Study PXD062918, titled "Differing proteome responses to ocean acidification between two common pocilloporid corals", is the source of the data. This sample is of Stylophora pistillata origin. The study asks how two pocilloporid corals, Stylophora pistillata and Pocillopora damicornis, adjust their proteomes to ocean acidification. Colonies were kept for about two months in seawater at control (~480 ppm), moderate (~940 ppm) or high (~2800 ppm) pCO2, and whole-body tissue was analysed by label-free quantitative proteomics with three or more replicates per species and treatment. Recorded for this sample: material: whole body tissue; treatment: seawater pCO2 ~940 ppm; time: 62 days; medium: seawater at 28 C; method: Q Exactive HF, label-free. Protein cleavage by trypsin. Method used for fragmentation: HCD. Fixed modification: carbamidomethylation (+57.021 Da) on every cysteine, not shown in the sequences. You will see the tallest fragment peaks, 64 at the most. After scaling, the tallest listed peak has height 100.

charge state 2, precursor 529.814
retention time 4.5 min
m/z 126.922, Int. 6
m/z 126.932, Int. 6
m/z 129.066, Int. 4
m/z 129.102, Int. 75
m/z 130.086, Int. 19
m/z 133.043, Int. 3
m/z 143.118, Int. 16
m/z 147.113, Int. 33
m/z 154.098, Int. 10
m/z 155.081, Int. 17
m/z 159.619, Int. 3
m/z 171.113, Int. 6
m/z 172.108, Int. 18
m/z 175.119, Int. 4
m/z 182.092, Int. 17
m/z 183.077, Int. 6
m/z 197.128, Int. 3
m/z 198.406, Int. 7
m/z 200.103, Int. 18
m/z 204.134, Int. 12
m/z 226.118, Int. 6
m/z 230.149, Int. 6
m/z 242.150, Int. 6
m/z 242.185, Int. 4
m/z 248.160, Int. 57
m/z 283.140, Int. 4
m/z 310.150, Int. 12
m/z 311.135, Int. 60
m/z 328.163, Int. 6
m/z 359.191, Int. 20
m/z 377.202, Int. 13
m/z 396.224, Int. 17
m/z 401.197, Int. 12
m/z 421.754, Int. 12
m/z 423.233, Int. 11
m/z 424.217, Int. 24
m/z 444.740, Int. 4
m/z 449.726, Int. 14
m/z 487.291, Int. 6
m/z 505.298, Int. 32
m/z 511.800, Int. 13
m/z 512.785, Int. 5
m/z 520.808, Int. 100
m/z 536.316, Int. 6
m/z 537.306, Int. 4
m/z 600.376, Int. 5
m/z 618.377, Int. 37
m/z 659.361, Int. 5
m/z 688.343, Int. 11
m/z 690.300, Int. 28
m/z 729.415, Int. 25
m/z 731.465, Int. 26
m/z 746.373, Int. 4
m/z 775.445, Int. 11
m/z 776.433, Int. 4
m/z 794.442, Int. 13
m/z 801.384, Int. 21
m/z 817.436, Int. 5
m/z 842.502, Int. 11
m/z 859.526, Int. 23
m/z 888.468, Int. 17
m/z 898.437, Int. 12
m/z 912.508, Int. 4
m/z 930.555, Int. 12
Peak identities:
- y1-H2O, 129.10
- y1-NH3, 130.09
- y1, 147.11
- a2, 172.11
- b2-H2O, 182.09
- b2-NH3, 183.08
- b2, 200.10
- y2-H2O, 230.15
- internal-QI, 242.15
- internal-IK, 242.19
- y2, 248.16
- b3-H2O, 310.15
- b3-NH3, 311.14
- b3, 328.16
- y3-H2O, 359.19
- y3, 377.20
- y7-NH3 2+, 421.75
- b4-H2O, 423.23
- b4-NH3, 424.22
- y4-H2O, 487.29
- y4, 505.30
- parent-H2O 2+, 520.81
- b5-H2O, 536.32
- b5-NH3, 537.31
- y5-H2O, 600.38
- y5, 618.38
- y6, 731.47
- b7-NH3, 794.44
- y7-NH3, 842.50
- y7, 859.53
- b8, 912.51
- y8, 930.56
Plausible peptides: {"QAQIIKETK": 0.99}
PTMs: none | Molecular formula: C46H83N13O15 | Bonds covered: 8 of 8 | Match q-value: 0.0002 | Taxon: Stylophora pistillata | Measured neutral mass: 1057.613 Da | Residues whose order the peaks leave open: none